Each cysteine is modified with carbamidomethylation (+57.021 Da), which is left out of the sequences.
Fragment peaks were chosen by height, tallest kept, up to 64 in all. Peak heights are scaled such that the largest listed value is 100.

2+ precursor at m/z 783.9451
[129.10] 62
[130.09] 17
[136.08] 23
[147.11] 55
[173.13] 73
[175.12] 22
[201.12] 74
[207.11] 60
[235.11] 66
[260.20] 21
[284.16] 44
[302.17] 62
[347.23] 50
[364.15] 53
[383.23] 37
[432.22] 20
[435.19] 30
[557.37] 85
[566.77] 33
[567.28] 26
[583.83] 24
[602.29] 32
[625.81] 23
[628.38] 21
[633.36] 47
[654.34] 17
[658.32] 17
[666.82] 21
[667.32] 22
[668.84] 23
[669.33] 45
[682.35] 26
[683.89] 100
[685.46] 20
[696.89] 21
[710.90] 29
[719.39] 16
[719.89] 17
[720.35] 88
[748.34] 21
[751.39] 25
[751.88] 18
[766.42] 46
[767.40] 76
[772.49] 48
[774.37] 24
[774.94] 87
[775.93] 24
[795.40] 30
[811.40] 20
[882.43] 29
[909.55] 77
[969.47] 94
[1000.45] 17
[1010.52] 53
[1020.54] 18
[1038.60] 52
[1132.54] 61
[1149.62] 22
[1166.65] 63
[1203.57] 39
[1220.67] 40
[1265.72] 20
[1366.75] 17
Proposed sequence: SLTVQEHSKPISIK, probability 99%
Modified residues: none
Chemical formula: C69H119N19O22
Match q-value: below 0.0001
Fragment matches:
129.10 y1-H2O
130.09 y1-NH3
147.11 y1
173.13 a2
201.12 b2
260.20 y2
284.16 b3-H2O
302.17 b3
347.23 y3
383.23 b4-H2O
557.37 y5
583.83 y10++
633.36 y11++
683.89 y12++
685.46 y6
710.90 b13++
772.49 y7
774.94 p-H2O++
795.40 b7
882.43 b8
909.55 y8
1010.52 b9
1038.60 y9
1149.62 y10-NH3
1166.65 y10
1220.67 b11
1265.72 y11
1366.75 y12

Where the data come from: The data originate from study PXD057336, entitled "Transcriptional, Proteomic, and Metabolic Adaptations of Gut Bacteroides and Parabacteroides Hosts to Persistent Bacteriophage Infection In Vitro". The protease used was trypsin. Setup: Orbitrap Exploris 480, HCD.